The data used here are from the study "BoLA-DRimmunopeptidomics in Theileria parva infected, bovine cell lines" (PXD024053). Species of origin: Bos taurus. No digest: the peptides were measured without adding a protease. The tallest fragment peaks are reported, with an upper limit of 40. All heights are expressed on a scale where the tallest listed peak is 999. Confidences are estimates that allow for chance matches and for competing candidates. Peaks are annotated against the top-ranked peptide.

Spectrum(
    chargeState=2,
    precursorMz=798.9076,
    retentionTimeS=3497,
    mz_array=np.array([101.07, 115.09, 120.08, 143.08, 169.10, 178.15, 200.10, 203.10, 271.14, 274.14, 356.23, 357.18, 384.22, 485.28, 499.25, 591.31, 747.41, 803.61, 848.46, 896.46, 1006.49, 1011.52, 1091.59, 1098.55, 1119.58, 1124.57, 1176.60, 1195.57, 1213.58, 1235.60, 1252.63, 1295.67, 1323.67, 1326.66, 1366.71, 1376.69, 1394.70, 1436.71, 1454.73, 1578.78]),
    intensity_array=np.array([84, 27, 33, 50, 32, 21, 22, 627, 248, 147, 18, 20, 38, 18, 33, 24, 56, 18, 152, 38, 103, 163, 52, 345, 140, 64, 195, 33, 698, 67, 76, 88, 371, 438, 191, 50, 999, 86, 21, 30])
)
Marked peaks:
  203.10 y(2)
  274.14 y(3)
  591.31 y(6)
  747.41 y(7)
  848.46 y(8)
  1011.52 y(9)
  1098.55 y(10)
  1213.58 y(11)
  1326.66 y(12)
  1454.73 y(13)
  143.08 b(2)
  271.14 b(3)
  384.22 b(4)
  499.25 b(5)
  1006.49 b(9)
  1119.58 b(10)
  1176.60 b(11)
  1323.67 b(12)
  1394.70 b(13)
  1195.57 y(11)-H2O
  1436.71 y(13)-H2O
  1376.69 b(13)-H2O
  115.09 a(2)
  356.23 a(4)
  1091.59 a(10)
  1295.67 a(12)
  1366.71 a(13)
  169.10 int. AP
  200.10 int. AQ
  357.18 int. QLD
  101.07 imm Q
  120.08 imm F
Ranking: {"AAQLDSYTRIGFAPS": "99%"}
Formula: C71H109N19O23 | Error: +3.9 ppm | Explained intensity: 94% | Bond coverage: 12 of 14 | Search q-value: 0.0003 | Protein match: NPC intracellular cholesterol transporter 1 (NPC1, A0A3Q1NDF8) | Residues: 926-940 | Protein's organism: Bos taurus | Measured neutral mass: 1595.801 Da | Order not fixed by the main ion series: P14-S15